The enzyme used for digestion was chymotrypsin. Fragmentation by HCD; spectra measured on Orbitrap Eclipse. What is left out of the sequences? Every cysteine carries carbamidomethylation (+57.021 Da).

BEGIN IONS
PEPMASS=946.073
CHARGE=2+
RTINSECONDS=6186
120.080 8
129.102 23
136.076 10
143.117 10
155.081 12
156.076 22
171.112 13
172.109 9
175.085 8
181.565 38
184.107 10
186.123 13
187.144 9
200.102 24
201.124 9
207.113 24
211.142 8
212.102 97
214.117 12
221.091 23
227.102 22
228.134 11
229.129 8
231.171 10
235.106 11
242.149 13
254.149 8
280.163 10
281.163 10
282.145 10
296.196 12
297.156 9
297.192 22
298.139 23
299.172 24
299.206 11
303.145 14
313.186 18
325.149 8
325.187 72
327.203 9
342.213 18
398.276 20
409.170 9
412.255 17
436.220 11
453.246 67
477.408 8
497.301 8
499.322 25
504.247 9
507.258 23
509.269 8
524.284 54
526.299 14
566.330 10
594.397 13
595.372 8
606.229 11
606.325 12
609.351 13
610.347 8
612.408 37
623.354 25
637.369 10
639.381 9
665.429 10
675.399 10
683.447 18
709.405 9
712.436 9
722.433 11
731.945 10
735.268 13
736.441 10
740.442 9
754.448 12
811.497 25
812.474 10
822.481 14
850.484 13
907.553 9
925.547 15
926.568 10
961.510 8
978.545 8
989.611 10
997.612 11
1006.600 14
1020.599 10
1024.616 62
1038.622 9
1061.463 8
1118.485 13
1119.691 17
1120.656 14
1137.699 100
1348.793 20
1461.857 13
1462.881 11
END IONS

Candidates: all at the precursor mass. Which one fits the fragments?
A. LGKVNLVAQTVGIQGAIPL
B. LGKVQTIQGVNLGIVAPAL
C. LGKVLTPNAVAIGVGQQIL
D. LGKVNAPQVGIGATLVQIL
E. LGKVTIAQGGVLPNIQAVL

Candidate E.

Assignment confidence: 0.99
Annotation:
1137.699 b12
325.187 int. LPN
453.246 int. PNIQ
1024.616 b11
524.284 int. PNIQA
612.408 b6
623.354 int. PNIQAV
499.322 b5
811.497 b8
299.172 int. QAV
1348.793 b14
398.276 b4
313.186 int. IAQ
683.447 b7
1119.691 b12-H2O
412.255 y4-H2O
925.547 b10
822.481 b17-NH3++
1006.600 b11-H2O
1120.656 b12-NH3
594.397 b6-H2O
1461.857 b15
171.112 b2
754.448 y7
214.117 int. GGV
299.206 b3
722.433 b15-H2O++
231.171 y2
665.429 b7-H2O
143.117 a2
327.203 int. GGVL
595.372 b6-NH3